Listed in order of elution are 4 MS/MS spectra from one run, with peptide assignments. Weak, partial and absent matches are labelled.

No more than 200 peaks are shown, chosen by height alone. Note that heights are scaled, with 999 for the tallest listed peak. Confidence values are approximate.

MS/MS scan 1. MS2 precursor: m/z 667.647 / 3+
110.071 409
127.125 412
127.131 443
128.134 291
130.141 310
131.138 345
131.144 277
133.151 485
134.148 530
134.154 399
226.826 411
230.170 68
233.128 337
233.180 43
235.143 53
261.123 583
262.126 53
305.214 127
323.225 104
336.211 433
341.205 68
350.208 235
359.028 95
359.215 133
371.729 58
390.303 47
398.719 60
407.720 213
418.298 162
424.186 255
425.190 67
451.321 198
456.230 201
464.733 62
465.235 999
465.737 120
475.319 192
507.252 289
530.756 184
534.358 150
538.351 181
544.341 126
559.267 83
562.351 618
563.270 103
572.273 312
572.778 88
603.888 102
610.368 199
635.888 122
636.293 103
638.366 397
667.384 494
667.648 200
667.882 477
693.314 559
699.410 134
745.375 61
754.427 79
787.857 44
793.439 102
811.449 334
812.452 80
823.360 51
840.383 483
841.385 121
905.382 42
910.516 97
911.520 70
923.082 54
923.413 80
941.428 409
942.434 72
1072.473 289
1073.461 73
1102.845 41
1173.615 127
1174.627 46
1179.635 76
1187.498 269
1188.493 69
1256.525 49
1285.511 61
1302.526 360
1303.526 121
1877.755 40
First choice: (tmtpro)-LGSHN(deam)DMTFGEGTSSR
ID confidence: 99%
Monoisotopic mass: 1999.9230 Da; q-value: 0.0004
Matched peaks:
- 110.07: immonium H
- 127.13: reporter
- 127.13: reporter
- 128.13: reporter
- 130.14: reporter
- 131.14: reporter
- 131.14: reporter
- 133.15: reporter
- 134.15: reporter
- 134.15: reporter
- 305.21: tag ion
- 341.21: b4-H2O 2+
- 350.21: b4 2+
- 390.30: a1
- 398.72: b5-H2O 2+
- 407.72: b5 2+
- 418.30: b1
- 456.23: b6-H2O 2+
- 465.24: b6 2+
- 465.74: b6 2+ iso1
- 475.32: b2
- 507.25: y5
- 530.76: b7 2+
- 534.36: a3
- 544.34: b3-H2O
- 562.35: b3
- 572.27: b8-H2O 2+
- 572.78: b8-H2O 2+ iso1
- 636.29: y6
- 667.65: precursor 3+
- 693.31: y7
- 699.41: b4
- 823.36: y8-NH3
- 840.38: y8
- 841.39: y8 iso1
- 941.43: y9
- 942.43: y9 iso1
- 1072.47: y10
- 1187.50: y11
- 1188.49: y11 iso1
- 1302.53: y12
- 1303.53: y12 iso1

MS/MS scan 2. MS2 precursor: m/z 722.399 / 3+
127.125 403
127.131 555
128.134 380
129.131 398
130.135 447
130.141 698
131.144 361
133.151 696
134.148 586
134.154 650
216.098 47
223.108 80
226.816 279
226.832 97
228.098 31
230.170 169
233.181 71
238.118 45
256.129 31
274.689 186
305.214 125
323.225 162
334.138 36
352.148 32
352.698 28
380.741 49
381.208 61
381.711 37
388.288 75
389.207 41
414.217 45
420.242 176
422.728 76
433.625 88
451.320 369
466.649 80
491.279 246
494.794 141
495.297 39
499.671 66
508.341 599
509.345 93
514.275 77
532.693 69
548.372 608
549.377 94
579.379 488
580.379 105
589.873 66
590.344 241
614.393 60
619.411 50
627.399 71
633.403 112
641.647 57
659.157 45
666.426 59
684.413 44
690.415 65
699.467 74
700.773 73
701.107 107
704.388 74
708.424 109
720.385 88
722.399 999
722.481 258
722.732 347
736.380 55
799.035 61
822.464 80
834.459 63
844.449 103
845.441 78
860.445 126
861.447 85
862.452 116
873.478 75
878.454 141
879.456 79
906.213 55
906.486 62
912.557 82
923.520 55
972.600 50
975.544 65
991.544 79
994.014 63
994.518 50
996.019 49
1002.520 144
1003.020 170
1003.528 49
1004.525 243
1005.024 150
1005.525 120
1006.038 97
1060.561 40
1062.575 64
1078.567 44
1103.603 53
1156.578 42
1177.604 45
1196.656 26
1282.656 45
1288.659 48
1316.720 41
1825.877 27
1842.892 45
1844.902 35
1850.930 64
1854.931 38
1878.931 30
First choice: (tmtpro)-DASGTINVDIDH(ox)K(tmtpro)R
ID confidence: 40%
Matched peaks:
- 127.13: reporter
- 127.13: reporter
- 128.13: reporter
- 129.13: reporter
- 130.14: reporter
- 130.14: reporter
- 131.14: reporter
- 133.15: reporter
- 134.15: reporter
- 134.15: reporter
- 305.21: tag ion
- 380.74: y3 2+
- 420.24: b1
- 491.28: b2
- 494.79: y5 2+
- 495.30: y5 2+ iso1
- 722.40: precursor 3+
- 722.73: precursor 3+ iso1
- 736.38: b5
- 873.48: y13 2+
- 1062.58: b8
- 1103.60: y6
- 1177.60: b9
- 1316.72: y8

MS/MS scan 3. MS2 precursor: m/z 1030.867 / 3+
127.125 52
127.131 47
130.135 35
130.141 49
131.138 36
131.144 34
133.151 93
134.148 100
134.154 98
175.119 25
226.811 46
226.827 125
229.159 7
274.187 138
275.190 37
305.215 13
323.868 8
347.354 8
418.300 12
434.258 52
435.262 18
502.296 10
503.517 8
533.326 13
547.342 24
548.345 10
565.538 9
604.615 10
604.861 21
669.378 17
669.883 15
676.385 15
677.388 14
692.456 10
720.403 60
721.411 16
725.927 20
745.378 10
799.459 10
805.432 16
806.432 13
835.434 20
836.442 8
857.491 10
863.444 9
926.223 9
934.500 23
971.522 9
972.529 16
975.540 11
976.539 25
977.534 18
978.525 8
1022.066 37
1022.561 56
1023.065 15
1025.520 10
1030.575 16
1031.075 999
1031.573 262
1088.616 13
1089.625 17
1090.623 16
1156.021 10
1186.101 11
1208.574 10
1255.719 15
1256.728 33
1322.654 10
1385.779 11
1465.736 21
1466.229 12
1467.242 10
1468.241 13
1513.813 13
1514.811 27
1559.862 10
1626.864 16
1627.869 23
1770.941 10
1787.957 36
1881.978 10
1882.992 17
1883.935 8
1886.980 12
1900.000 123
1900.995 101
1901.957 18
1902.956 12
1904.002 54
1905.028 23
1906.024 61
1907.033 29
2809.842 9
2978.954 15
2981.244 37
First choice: (tmtpro)-IDQK(tmtpro)DELFGDNASDVN(deam)GFEVLR
ID confidence: 99%
Monoisotopic mass: 3089.5803 Da; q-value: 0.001; Taxon: Bdellovibrio bacteriovorus
Matched peaks:
- 127.13: reporter
- 127.13: reporter
- 130.14: reporter
- 130.14: reporter
- 131.14: reporter
- 131.14: reporter
- 133.15: reporter
- 134.15: reporter
- 134.15: reporter
- 175.12: y1
- 305.22: tag ion
- 418.30: b1
- 533.33: b2
- 547.34: b4 2+
- 604.86: b5 2+
- 669.38: b6 2+
- 669.88: b6 2+ iso1
- 720.40: y6
- 721.41: y6 iso1
- 725.93: b7 2+
- 799.46: b8 2+
- 835.43: y7
- 836.44: y7 iso1
- 934.50: y8
- 1186.10: b16 2+

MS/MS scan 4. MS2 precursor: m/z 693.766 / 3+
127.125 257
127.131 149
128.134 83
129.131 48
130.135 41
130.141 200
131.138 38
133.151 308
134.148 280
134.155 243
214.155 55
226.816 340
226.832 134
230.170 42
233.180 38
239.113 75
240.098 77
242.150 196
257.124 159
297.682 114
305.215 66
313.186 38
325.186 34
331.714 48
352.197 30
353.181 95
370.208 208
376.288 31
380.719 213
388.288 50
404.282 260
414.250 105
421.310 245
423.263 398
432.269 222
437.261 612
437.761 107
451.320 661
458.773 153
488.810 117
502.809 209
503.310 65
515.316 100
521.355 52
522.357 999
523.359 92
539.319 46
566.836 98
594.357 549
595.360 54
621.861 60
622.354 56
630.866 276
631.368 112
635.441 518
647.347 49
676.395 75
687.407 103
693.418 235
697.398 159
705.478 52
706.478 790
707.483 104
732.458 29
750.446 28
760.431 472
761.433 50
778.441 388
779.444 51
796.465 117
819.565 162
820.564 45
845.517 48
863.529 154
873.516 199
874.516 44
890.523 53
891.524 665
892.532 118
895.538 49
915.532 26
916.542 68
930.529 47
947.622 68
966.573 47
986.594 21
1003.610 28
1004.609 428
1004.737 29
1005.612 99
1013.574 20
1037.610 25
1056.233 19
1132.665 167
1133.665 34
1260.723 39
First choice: (tmtpro)-VW(kyn)PSILQQIAIAK(tmtpro)
ID confidence: 90%
Monoisotopic mass: 2078.2749 Da; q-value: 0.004
Matched peaks:
- 127.13: reporter
- 127.13: reporter
- 128.13: reporter
- 129.13: reporter
- 130.14: reporter
- 130.14: reporter
- 131.14: reporter
- 133.15: reporter
- 134.15: reporter
- 134.16: reporter
- 214.16: int LQ-CO
- 242.15: int LQ
- 257.12: int QQ
- 305.22: tag ion
- 313.19: int QIA
- 370.21: int LQQ
- 376.29: a1
- 404.28: b1
- 451.32: y1
- 522.36: y2
- 523.36: y2 iso1
- 539.32: int PSILQ
- 594.36: b2
- 595.36: b2 iso1
- 635.44: y3
- 706.48: y4
- 707.48: y4 iso1
- 750.45: a4
- 760.43: b4-H2O
- 761.43: b4-H2O iso1
- 778.44: b4
- 779.44: b4 iso1
- 819.57: y5
- 820.56: y5 iso1
- 863.53: a5
- 873.52: b5-H2O
- 874.52: b5-H2O iso1
- 891.52: b5
- 892.53: b5 iso1
- 947.62: y6
- 986.59: b6-H2O
- 1004.61: b6
- 1005.61: b6 iso1
- 1132.67: b7
- 1133.67: b7 iso1
- 1260.72: b8

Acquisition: Cleavage enzyme: trypsin. Acquired on Orbitrap Fusion Lumos.